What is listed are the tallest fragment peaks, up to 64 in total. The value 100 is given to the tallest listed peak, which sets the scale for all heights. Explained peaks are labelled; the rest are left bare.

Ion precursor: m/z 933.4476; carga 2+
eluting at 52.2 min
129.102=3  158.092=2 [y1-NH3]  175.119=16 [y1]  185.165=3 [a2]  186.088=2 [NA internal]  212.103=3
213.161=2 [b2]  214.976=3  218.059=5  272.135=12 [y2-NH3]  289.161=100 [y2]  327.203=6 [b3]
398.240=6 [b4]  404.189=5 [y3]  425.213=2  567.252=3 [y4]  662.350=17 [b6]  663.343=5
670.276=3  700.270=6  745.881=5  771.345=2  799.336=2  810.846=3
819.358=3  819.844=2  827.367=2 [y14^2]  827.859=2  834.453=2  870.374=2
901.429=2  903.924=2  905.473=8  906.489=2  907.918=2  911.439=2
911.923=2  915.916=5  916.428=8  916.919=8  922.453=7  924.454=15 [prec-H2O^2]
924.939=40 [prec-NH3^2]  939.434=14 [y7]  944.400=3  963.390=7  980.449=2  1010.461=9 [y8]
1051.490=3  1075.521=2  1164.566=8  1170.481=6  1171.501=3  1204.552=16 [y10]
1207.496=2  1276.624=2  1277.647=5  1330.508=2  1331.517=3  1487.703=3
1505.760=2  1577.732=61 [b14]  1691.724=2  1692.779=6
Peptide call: VLNAIEGHAPFQYDNR plus a sodium ion in place of a proton (+21.982 Da), site not determined 0.90
Measured neutral mass: 1864.881 Da

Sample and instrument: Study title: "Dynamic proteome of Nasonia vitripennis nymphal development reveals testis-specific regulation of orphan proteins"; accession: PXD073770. The specimen is from Nasonia vitripennis. The enzyme used for digestion was trypsin. Mass spectrometer: Q Exactive HF.